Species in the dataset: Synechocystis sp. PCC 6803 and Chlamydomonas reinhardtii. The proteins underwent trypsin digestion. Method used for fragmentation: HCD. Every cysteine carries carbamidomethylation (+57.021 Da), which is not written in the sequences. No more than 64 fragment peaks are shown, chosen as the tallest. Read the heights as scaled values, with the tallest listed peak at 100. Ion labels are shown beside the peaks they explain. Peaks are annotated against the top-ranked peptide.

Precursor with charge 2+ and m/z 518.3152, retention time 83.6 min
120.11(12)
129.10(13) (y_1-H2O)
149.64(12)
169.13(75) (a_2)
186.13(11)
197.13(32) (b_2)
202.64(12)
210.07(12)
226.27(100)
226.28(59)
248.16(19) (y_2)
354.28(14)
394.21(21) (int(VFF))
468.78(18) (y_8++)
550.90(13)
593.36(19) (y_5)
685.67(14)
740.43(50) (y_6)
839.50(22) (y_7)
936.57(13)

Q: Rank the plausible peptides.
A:
1. VPVFFVVTK, probability 0.99

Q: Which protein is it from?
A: Elongation factor Tu, chloroplastic (CHLRE_03g159650v5, A0A2K3DWB3, Chlamydomonas reinhardtii), residues 358 to 366.